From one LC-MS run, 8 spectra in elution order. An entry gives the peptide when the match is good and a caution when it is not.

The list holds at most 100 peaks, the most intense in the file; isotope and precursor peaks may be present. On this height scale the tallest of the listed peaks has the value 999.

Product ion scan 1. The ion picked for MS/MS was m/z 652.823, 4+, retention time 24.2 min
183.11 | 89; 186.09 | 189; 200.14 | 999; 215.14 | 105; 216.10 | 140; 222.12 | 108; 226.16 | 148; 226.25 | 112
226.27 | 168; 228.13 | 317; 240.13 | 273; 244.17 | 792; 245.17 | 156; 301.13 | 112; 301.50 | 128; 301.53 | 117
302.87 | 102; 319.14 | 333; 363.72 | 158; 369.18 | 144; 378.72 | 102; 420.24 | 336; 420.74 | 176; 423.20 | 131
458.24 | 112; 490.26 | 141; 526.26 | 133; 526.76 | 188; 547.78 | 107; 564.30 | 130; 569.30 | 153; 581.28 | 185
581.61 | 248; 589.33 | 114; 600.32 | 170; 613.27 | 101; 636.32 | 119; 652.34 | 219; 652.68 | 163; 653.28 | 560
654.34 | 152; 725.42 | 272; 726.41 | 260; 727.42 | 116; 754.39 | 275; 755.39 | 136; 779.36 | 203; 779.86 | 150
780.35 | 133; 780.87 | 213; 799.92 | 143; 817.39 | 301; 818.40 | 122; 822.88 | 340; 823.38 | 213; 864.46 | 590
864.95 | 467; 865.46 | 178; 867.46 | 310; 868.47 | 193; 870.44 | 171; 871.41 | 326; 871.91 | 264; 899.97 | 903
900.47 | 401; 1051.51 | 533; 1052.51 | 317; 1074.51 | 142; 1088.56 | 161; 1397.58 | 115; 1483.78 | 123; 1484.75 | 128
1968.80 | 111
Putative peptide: none found

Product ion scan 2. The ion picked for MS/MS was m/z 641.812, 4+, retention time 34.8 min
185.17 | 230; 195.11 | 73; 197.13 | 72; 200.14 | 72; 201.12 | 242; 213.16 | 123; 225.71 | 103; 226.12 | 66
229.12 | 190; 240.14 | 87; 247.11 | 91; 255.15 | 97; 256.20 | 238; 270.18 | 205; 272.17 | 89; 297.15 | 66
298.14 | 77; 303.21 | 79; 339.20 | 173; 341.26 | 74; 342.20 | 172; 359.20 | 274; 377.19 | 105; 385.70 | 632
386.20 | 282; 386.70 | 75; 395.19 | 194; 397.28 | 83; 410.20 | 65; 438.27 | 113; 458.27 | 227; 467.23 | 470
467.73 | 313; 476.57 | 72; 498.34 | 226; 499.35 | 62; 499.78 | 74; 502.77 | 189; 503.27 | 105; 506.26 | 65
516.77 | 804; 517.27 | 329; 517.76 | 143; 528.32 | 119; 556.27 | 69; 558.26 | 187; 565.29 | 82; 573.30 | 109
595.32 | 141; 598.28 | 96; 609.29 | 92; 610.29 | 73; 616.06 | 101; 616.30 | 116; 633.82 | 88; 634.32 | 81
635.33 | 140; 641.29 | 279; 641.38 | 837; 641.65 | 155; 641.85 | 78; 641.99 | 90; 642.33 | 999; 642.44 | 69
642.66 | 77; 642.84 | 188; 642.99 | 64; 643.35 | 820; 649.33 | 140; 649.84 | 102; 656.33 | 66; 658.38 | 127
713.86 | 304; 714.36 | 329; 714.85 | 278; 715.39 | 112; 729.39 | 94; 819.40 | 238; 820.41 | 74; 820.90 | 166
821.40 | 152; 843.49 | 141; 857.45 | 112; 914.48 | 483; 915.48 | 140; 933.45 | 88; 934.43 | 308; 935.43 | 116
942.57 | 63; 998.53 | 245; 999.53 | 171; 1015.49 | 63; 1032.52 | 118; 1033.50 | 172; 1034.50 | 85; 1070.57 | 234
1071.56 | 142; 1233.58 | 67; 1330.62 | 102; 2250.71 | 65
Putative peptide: unknown

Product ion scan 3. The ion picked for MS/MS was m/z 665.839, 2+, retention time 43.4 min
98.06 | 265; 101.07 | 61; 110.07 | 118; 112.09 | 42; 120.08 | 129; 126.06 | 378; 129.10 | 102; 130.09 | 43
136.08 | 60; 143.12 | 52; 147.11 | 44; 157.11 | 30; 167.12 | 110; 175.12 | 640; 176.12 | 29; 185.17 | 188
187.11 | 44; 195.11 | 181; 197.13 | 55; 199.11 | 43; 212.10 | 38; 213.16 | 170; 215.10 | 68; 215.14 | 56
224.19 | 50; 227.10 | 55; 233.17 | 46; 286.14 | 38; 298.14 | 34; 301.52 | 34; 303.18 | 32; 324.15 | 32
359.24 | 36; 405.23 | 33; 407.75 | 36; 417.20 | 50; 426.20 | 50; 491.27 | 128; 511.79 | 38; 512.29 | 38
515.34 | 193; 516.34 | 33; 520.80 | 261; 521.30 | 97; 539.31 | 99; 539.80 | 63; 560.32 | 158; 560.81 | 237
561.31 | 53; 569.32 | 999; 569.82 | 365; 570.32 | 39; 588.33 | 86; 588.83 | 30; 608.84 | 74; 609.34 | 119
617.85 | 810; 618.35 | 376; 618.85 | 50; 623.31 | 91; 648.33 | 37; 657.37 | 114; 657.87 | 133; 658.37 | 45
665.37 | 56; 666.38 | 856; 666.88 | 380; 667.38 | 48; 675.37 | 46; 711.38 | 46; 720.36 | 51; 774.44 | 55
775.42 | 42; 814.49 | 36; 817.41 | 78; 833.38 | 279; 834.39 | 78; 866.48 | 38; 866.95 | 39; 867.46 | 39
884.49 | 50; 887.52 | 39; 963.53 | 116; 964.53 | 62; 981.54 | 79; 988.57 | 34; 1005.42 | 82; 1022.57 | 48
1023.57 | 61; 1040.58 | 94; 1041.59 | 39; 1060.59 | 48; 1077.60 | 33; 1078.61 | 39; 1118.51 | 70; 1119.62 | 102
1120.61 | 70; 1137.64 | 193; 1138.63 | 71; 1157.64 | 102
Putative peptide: VLLGDPESDMVR
Match confidence: medium, 75%
Explained peaks:
112.09,imm. R-NH3
157.11,y1-H2O
175.12,y1
176.12,y1+i
185.17,a2
213.16,b2
405.23,y3
417.20,y7^2
833.38,y7
834.39,y7+i
1118.51,y10

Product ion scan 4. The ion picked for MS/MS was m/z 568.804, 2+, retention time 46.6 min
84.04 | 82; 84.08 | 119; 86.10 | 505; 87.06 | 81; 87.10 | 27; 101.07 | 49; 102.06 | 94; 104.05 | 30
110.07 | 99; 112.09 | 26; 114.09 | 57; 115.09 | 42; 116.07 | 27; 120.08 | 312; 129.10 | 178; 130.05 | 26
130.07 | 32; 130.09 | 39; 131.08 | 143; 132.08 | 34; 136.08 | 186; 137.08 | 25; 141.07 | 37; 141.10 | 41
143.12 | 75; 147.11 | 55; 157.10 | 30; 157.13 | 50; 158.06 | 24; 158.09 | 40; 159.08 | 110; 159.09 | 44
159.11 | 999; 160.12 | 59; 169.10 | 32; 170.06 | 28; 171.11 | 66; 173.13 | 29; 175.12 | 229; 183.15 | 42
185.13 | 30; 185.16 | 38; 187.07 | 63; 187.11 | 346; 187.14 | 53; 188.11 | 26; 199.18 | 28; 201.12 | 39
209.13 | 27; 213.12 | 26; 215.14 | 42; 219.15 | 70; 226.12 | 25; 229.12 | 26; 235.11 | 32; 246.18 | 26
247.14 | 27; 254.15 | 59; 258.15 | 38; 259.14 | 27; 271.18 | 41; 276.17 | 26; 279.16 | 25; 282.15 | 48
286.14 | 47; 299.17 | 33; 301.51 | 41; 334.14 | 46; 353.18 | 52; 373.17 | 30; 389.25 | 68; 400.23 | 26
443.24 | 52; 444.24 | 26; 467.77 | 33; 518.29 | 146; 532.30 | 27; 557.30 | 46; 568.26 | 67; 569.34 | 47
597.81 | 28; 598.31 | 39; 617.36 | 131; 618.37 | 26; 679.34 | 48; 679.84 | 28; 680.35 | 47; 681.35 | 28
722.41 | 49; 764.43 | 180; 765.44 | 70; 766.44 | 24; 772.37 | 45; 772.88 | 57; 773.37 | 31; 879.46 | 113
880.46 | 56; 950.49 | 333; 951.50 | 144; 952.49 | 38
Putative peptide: SVDAFIAAQSK
Match confidence: very low, 30%
Explained peaks:
84.04,imm. Q-NH3
84.08,imm. K-NH3
86.10,imm. L/I
87.10,imm. L/I+i
101.07,imm. Q
120.08,imm. F
129.10,y1-H2O
130.09,y1-NH3
147.11,y1
157.13,int(IA-CO)
159.08,int(DA-CO)
159.11,a2
160.12,a2+i
169.10,b2-H2O
185.13,int(IA)
187.07,int(DA)
187.11,b2
188.11,b2+i
286.14,int(VDA)
334.14,int(DAF)
373.17,b4
617.36,y6
618.37,y6+i
764.43,y7
765.44,y7+i
766.44,y7+2i
950.49,y9
951.50,y9+i
952.49,y9+2i

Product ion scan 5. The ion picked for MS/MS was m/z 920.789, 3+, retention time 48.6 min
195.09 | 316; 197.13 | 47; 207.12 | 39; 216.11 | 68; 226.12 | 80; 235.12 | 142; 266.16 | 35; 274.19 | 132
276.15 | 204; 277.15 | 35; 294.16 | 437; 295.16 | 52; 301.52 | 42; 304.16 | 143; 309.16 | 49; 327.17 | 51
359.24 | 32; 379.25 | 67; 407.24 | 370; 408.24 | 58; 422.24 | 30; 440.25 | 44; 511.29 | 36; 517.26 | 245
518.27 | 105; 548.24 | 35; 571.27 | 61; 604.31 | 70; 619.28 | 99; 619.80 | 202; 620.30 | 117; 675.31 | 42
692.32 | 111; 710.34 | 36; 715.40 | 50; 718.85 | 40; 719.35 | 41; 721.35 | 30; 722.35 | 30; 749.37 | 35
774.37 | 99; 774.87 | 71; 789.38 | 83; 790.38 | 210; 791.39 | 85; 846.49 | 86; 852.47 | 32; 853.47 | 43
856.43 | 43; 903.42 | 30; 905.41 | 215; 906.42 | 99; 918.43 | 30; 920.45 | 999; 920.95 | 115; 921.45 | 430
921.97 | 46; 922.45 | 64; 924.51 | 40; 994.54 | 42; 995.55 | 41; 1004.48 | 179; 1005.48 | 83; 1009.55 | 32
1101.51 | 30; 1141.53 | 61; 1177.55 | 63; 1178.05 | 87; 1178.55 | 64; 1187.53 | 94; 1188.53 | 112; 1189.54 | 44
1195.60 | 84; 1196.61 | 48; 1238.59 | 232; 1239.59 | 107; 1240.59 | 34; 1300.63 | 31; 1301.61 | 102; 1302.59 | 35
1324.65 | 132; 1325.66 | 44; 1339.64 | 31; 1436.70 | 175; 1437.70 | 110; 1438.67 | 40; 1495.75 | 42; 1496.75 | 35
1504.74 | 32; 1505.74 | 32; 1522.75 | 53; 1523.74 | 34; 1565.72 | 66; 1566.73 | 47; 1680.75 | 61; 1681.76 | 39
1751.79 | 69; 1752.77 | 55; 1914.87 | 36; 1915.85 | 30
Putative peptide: not identified

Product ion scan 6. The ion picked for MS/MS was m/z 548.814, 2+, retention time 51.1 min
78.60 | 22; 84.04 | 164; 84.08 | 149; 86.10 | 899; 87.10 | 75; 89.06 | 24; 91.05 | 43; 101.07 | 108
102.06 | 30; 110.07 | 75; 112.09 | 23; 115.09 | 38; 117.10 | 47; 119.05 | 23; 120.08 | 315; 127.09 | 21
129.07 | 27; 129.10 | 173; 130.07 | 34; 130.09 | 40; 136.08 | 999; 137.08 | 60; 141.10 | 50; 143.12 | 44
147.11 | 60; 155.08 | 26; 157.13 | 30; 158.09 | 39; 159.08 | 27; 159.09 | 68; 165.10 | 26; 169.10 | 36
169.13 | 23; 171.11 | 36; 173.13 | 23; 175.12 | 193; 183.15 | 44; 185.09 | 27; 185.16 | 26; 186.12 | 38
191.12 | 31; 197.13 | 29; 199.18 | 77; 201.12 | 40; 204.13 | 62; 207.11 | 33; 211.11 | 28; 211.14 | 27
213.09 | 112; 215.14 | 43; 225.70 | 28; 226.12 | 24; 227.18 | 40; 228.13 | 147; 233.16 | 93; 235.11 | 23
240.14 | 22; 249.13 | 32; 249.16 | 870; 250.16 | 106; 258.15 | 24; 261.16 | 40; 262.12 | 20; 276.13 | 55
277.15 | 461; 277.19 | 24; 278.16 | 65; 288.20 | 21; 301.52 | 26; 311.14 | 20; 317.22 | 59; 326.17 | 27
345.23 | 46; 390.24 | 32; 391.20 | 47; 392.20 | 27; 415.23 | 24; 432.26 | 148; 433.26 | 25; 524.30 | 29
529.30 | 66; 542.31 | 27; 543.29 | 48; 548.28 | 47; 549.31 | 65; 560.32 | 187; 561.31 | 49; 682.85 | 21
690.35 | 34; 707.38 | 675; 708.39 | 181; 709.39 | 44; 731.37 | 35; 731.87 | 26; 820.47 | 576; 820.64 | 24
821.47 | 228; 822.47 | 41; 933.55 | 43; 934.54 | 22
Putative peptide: unknown

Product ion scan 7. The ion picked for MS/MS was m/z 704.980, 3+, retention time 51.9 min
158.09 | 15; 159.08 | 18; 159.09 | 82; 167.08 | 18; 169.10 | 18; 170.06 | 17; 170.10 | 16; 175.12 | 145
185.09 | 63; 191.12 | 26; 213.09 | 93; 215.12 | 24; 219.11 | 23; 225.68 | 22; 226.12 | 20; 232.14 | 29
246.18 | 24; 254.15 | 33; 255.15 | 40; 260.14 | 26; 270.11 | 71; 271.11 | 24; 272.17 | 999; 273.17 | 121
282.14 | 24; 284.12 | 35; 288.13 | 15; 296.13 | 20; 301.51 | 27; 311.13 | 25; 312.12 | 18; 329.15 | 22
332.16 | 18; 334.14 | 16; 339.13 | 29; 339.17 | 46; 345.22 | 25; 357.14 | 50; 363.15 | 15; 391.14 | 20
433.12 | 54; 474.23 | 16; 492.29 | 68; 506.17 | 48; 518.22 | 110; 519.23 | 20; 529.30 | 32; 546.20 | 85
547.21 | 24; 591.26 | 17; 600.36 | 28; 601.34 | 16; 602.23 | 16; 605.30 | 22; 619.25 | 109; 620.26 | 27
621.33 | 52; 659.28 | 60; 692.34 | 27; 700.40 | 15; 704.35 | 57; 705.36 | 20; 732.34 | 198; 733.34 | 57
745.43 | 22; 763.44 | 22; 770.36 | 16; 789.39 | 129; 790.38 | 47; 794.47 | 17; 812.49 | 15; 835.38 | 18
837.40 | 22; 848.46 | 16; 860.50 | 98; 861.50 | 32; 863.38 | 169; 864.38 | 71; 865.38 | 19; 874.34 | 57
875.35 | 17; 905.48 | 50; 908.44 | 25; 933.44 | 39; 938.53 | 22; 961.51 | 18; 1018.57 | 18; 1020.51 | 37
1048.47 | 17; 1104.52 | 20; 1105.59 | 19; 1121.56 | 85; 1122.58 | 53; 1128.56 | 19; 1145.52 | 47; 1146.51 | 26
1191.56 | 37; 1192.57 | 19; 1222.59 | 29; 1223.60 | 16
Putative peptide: no reliable match
Part of the spectrum fits: WTTDGNLEFLGR, 2+, precursor 704.85. Ions: y1 175.12, y2 232.14, b2 288.13, y3 345.22, y4 492.29, y5 621.33, y7 848.46, y8 905.48, y9 1020.51, y10 1121.56

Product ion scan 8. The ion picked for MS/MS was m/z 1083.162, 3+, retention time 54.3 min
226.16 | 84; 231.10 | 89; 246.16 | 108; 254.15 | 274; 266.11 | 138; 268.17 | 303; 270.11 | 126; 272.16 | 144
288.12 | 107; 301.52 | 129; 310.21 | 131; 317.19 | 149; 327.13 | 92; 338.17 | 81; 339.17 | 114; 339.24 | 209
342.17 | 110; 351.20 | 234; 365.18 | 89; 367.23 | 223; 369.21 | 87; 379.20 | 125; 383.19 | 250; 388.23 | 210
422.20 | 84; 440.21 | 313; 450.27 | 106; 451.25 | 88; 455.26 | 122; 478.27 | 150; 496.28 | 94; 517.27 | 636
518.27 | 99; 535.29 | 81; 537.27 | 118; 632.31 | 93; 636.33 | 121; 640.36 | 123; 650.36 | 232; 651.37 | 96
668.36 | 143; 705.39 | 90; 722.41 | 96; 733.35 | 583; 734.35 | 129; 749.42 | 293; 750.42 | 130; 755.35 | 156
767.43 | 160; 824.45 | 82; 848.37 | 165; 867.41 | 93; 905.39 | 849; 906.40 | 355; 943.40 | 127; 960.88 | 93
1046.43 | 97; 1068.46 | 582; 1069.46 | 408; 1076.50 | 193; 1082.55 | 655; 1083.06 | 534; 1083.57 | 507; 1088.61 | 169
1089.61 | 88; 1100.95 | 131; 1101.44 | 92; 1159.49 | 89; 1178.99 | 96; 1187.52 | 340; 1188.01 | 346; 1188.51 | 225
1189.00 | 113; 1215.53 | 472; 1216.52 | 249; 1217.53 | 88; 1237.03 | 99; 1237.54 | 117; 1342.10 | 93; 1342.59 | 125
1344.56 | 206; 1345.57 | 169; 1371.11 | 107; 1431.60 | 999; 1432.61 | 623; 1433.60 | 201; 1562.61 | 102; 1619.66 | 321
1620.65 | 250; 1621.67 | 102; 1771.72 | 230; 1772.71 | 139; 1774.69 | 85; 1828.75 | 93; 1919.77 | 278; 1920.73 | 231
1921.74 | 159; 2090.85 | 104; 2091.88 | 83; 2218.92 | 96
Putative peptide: no reliable match

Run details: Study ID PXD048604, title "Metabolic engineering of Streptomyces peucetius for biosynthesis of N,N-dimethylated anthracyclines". The specimen is from Streptomyces peucetius subsp. caesius. The peptides result from digestion with trypsin. Instrument and fragmentation method: Q Exactive HF, HCD.